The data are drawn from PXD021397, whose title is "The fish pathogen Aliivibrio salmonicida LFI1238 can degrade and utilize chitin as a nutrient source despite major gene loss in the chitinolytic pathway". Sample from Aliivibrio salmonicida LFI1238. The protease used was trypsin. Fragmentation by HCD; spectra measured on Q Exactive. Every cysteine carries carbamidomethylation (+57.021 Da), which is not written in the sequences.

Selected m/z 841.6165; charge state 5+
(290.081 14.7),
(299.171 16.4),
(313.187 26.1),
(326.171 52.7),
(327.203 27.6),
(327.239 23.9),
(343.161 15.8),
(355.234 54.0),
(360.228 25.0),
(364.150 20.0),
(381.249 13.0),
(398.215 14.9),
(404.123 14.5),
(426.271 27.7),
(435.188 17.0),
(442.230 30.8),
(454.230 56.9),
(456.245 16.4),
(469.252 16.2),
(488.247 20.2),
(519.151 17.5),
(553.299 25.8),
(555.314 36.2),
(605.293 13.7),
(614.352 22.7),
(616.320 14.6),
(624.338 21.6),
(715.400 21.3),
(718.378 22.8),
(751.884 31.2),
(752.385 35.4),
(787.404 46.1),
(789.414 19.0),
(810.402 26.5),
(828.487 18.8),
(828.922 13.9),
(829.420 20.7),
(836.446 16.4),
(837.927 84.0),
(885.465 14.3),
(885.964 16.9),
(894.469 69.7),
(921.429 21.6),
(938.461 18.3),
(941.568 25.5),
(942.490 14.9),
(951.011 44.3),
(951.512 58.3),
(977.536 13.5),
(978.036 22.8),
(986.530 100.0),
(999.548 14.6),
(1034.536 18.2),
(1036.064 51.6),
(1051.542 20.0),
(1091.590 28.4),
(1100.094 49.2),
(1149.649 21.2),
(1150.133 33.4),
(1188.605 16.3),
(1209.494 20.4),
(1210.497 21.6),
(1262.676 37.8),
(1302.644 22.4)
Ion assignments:
986.530 → y18 2+
837.927 → y15 2+
894.469 → y16 2+
951.512 → y17 2+ isotope
454.230 → internal PEVQ
355.234 → b4
326.171 → internal PEV
1036.064 → y19 2+
1100.094 → y20 2+
787.404 → y14 2+
951.011 → y17 2+
1262.676 → y23 2+
555.314 → b6
752.385 → y13 2+ isotope
751.884 → y13 2+
1091.590 → y20-NH3 2+
426.271 → b5
327.203 → internal VQV
810.402 → y7
553.299 → internal PEVQV
327.239 → a4
718.378 → b7
1302.644 → y11
624.338 → internal PEVQVA
921.429 → y8-NH3
829.420 → y15-NH3 2+
1051.542 → y9
364.150 → internal AEY
789.414 → b8
938.461 → y8
519.151 → internal CEND
435.188 → internal AEYA
885.964 → y16-NH3 2+
456.245 → internal EVQV
299.171 → internal QVA
1188.605 → y10
469.252 → y4
343.161 → internal TGSP
398.215 → y3
942.490 → y17-NH3 2+
290.081 → internal CE
616.320 → y5
404.123 → internal CEN
885.465 → y16-H2O 2+
828.922 → y15-H2O 2+
Best match: AAIVAEYAQCENDTGSPEVQVALLTASINHLQGHFANHK, 0.99
Modified residues: only the fixed ones
Formula: C182H283N53O60S
Calculated monoisotopic mass: 4203.0444 Da
Precursor error: +0.4 ppm
Source protein: Small ribosomal subunit protein uS15 (rpsO, B6ENE5)
Observed mass: 4203.046 Da
Stretches of unproven order: A1-V4, Q9-S16, P17-V19, S27-I28, G33-H34, N37-K39
Probably mixed in: KSELSNINIIDEQVLITPQELK (3+, m/z 842.13): y5 614.352, y6 715.400, y7 828.487, y8 941.568, b9 999.548